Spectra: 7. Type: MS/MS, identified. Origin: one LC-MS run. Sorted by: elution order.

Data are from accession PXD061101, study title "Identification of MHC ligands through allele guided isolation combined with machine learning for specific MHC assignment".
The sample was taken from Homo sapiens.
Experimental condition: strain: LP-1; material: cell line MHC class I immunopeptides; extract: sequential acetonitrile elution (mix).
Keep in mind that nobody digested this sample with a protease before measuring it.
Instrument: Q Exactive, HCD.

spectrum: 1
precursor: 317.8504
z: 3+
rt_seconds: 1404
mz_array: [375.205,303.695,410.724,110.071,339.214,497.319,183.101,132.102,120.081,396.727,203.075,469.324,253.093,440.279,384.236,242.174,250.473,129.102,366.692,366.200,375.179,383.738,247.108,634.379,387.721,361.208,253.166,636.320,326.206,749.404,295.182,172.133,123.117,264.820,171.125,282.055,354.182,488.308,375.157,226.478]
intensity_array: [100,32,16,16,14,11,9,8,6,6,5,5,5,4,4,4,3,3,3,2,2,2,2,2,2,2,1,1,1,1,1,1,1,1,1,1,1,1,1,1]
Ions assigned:
375.205 → b6²⁺
410.724 → b7²⁺
110.071 → imm(H)
497.319 → b4
132.102 → y1
469.324 → a4
253.093 → internal HD
384.236 → b3
366.692 → b6-NH3²⁺
366.200 → b6-H2O²⁺
634.379 → b5
253.166 → b2-NH3
749.404 → b6
Best candidate: IRNLHDAL (99%)
Chemical formula: C41H70N14O12
Theoretical neutral mass: 950.5298 Da
Bonds covered: 5 of 7
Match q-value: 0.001
Taxon: Homo sapiens
Order taken from the database: I1-N3

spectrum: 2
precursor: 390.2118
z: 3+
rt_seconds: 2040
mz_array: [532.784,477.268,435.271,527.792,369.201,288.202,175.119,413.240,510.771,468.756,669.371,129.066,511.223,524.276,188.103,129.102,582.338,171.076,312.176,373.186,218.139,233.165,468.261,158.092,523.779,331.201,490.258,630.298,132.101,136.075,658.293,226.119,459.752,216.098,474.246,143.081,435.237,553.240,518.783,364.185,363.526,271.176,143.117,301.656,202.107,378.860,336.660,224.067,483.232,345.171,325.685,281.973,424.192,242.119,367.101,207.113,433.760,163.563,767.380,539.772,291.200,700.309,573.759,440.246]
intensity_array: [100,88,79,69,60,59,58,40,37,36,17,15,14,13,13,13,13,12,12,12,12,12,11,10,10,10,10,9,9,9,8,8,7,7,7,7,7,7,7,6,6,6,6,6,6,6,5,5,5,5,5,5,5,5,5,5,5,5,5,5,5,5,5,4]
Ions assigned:
477.268 → y7²⁺
435.271 → y3
527.792 → y8²⁺
288.202 → y2
175.119 → y1
413.240 → y6²⁺
468.756 → y7-NH3²⁺
669.371 → y5
188.103 → a2
582.338 → y4
218.139 → y3²⁺
468.261 → y7-H2O²⁺
158.092 → y1-NH3
216.098 → b2
518.783 → y8-H2O²⁺
271.176 → y2-NH3
483.232 → b4-NH3
242.119 → b4-NH3²⁺
Best candidate: NTQRSFFLR (99%)
Chemical formula: C52H81N17O14
Theoretical neutral mass: 1167.6149 Da
Bonds covered: 8 of 8
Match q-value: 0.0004
Taxon: Homo sapiens
Order taken from the database: none

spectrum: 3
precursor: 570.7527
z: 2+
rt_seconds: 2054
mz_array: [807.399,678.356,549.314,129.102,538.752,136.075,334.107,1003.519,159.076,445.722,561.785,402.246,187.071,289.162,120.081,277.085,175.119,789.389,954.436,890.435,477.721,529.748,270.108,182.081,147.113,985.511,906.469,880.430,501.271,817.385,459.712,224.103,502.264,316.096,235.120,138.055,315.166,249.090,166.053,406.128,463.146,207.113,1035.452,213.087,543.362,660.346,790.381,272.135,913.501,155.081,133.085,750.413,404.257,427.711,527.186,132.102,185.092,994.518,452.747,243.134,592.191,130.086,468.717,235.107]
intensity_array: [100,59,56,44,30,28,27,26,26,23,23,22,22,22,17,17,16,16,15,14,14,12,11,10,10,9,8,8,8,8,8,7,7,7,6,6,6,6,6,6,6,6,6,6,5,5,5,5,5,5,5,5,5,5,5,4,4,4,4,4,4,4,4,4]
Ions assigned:
807.399 → y6
678.356 → y5
549.314 → y4
538.752 → prec-CH4SO²⁺
334.107 → b3
159.076 → a2
445.722 → y7-CH4SO²⁺
402.246 → y3
187.071 → b2
289.162 → y2
120.081 → imm(F)
277.085 → internal M[+15.9949]E
175.119 → y1
789.389 → y6-H2O
954.436 → y7
890.435 → y7-CH4SO
477.721 → y7²⁺
270.108 → b3-CH4SO
316.096 → b3-H2O
249.090 → internal M[+15.9949]E-CO
406.128 → internal M[+15.9949]EE
463.146 → b4
660.346 → y5-H2O
272.135 → y2-NH3
592.191 → b5
468.717 → y7-H2O²⁺
Best candidate: DAM[+15.9949]EEFLNR (99%)
Chemical formula: C47H73N13O18S
Theoretical neutral mass: 1139.4917 Da
Bonds covered: 7 of 8
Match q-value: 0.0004
Taxon: Homo sapiens
Order taken from the database: D1-A2

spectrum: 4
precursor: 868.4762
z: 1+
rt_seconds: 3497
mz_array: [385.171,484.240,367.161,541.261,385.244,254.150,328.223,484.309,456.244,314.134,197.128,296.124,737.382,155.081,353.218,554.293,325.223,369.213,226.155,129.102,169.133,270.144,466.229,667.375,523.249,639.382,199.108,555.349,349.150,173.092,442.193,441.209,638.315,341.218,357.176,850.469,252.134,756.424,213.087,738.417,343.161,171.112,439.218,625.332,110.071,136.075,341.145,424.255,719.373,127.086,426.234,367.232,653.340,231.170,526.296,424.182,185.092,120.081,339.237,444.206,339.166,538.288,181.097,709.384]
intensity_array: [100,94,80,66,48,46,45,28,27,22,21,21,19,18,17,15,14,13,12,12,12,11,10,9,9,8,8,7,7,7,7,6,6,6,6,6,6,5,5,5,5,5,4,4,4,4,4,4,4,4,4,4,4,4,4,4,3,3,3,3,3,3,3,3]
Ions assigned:
385.171 → b4
484.240 → b5
367.161 → b4-H2O
541.261 → b6
385.244 → y4
254.150 → internal VGP
328.223 → y3
484.309 → y5
456.244 → a5
314.134 → b3
197.128 → internal PV
737.382 → b8
155.081 → internal GP
353.218 → internal VGPV
369.213 → internal PTAV
169.133 → internal PV-CO
270.144 → internal PTA
466.229 → b5-H2O
523.249 → b6-H2O
199.108 → internal PT
555.349 → y6
173.092 → internal TA
638.315 → b7
357.176 → a4
850.469 → prec-H2O
252.134 → internal PTA-H2O
213.087 → b2
171.112 → internal AV
719.373 → b8-H2O
127.086 → internal GP-CO
426.234 → internal PTAVG
367.232 → y4-H2O
231.170 → y2
185.092 → a2
181.097 → internal PT-H2O
709.384 → a8
Best candidate: DPTAVGPVL (99%)
Chemical formula: C39H65N9O13
Theoretical neutral mass: 867.4702 Da
Bonds covered: 7 of 8
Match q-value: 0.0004
Taxon: Homo sapiens
Order taken from the database: D1-P2

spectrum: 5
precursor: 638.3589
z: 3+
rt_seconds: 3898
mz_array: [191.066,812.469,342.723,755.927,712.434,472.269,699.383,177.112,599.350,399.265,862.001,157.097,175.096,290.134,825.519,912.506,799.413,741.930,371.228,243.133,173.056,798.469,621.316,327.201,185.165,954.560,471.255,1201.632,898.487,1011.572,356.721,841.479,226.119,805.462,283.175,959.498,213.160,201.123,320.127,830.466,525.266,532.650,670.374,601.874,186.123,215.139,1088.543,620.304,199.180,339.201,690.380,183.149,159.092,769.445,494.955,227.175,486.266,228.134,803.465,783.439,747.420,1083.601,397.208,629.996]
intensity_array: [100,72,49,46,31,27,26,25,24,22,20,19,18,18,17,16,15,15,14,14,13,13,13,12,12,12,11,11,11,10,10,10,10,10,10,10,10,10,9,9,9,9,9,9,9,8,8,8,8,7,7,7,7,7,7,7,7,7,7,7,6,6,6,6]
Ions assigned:
191.066 → y2
812.469 → b14²⁺
755.927 → b13²⁺
712.434 → b6
699.383 → b12²⁺
599.350 → b5
862.001 → b15²⁺
157.097 → internal VG
290.134 → y3
825.519 → b7
371.228 → internal KEI
243.133 → internal LE
173.056 → y2-H2O
185.165 → internal LV-CO
954.560 → b8
1201.632 → y11
356.721 → b6²⁺
226.119 → b2-H2O
959.498 → y9
213.160 → internal LV
830.466 → y8
186.123 → internal GK
215.139 → internal LE-CO
1088.543 → y10
199.180 → internal II-CO
690.380 → b12-H2O²⁺
227.175 → internal II
486.266 → b4
228.134 → internal NI
803.465 → b14-H2O²⁺
747.420 → b13-NH3²⁺
1083.601 → b9
Best candidate: DKKNIILEEGKEILVGD (99%)
Chemical formula: C84H145N21O29
Theoretical neutral mass: 1912.0517 Da
Bonds covered: 10 of 16
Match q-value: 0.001
Taxon: Homo sapiens
Order taken from the database: D1-N4, G10-E12, G16-D17

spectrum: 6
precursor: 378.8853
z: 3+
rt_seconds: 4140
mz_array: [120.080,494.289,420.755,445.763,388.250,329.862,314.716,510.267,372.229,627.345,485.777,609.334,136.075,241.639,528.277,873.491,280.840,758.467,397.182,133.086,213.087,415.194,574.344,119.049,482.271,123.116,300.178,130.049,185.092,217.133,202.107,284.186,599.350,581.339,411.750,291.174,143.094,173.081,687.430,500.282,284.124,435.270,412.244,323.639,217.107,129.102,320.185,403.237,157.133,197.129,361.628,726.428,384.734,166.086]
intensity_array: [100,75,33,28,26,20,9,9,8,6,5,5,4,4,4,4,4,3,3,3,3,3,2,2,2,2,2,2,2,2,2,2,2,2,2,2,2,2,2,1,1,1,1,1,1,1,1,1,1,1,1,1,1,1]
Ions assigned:
120.080 → imm(F)
494.289 → y8²⁺
445.763 → y7²⁺
388.250 → y6²⁺
329.862 → y8³⁺
485.777 → y8-NH3²⁺
873.491 → y7-NH3
758.467 → y6-NH3
213.087 → internal PD
574.344 → y4-NH3
185.092 → internal PD-CO
217.133 → a2
687.430 → y5-NH3
284.124 → internal PDA
435.270 → y3
166.086 → y1
Best candidate: FPDAIRLRF (99%)
Chemical formula: C54H83N15O12
Theoretical neutral mass: 1133.6346 Da
Bonds covered: 5 of 8
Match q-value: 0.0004
Taxon: Homo sapiens
Order taken from the database: A4-R6, L7-R8

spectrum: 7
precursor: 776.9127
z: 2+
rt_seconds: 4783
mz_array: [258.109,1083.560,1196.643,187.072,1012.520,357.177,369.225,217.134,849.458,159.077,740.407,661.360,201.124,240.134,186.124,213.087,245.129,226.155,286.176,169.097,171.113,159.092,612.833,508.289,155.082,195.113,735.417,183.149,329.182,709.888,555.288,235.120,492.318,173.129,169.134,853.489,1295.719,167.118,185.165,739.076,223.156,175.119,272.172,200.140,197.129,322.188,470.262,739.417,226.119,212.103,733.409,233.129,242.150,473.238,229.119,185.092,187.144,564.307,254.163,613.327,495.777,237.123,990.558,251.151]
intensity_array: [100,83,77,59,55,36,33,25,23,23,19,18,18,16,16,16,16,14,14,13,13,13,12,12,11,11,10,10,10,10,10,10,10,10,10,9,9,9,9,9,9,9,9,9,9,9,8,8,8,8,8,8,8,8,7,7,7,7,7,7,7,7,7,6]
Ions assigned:
258.109 → b3
1083.560 → y9
1196.643 → y10
187.072 → b2
1012.520 → y8
357.177 → b4
849.458 → y7
159.077 → a2
201.124 → internal LS
171.113 → internal AV
508.289 → y4
735.417 → y6
329.182 → a4
173.129 → internal LS-CO
1295.719 → y11
175.119 → y1
322.188 → y2
470.262 → b5
242.150 → internal AAV
Best candidate: DAAVLAYNNLSVFR (99%)
Chemical formula: C70H109N19O21
Theoretical neutral mass: 1551.8045 Da
Bonds covered: 10 of 13
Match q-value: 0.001
Taxon: Homo sapiens
Order taken from the database: D1-A2, N9-L10, S11-V12